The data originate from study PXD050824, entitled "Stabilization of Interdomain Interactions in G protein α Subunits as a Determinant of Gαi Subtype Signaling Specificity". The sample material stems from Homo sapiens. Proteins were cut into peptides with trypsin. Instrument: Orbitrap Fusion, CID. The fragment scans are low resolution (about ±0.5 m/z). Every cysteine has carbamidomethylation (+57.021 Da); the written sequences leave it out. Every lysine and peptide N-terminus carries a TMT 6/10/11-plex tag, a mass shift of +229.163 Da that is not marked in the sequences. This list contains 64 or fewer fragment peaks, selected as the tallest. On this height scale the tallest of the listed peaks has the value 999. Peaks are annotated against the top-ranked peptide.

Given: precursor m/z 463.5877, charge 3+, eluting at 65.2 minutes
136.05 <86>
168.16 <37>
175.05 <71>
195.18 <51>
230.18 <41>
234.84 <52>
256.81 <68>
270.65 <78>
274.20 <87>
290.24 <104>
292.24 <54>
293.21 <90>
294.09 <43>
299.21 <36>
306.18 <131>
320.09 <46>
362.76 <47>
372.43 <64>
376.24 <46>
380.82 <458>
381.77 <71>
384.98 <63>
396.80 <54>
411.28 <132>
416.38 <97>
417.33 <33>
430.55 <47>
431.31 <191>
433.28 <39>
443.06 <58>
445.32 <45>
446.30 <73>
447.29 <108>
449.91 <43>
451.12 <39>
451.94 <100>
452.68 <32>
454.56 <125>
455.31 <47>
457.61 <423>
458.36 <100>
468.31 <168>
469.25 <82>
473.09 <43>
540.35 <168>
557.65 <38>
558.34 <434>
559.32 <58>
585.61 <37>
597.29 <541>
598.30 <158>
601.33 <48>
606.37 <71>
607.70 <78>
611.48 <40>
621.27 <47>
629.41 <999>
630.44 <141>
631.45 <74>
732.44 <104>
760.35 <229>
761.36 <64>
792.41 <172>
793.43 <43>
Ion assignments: 175.05 (y1 +R); 274.20 (y2 +V); 411.28 (y3 +H); 468.31 (y4 +G); 597.29 (y5 +E); 299.21 (y5^2); 760.35 (y6 +Y); 380.82 (y6^2); 416.38 (y7^2 +A); 629.41 (b5); 792.41 (b6 +Y); 396.80 (b6^2); 290.24 (y5-H2O^2); 540.35 (b4-H2O); 558.34 (b4 or b9^2); 457.61 (precursor-H2O^3); 136.05 (immonium Y); 598.30 (y5+i); 630.44 (b5+i); 761.36 (y6+i); 793.43 (b6+i)
Best candidate: GIGTAYEGHVR 99%
PTMs: only the fixed ones; Formula: C58[13C]4H98N17[15N]O18; Calculated mass: 1387.7411 Da; Explained intensity: 63%; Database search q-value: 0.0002